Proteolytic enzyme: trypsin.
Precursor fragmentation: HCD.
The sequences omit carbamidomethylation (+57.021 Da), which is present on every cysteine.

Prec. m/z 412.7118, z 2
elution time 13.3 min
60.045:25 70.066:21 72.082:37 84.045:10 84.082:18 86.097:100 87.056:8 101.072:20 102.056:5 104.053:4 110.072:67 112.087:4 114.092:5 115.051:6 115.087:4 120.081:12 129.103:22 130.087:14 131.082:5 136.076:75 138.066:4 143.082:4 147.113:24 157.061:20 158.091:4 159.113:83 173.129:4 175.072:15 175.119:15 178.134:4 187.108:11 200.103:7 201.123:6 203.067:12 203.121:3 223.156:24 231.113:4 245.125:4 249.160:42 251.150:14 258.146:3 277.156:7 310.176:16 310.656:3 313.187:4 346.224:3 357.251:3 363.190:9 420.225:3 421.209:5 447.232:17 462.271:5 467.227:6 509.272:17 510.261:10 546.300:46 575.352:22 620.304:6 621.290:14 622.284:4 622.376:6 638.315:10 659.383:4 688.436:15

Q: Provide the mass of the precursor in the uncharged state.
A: 823.409 Da; that is (m/z − 1.00728) times 2.

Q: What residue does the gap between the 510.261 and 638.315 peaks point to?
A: Here the gap is 128.054, a match for glutamine (Q) with its residue mass of 128.059.

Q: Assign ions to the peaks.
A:
60.045  a1
72.082  immonium V
84.045  immonium E-H2O
84.082  immonium K-NH3
101.072  immonium Q
102.056  immonium E
120.081  immonium F
129.103  y1-H2O
130.087  y1-NH3
147.113  y1
159.113  a2
187.108  b2
258.146  y2-H2O
310.656  y5-H2O++
363.190  y3
510.261  y4
620.304  y5-H2O
621.290  y5-NH3
638.315  y5

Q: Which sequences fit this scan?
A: SVQFSEK
Est. probability: 0.95

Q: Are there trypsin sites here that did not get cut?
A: Missed sites: 0.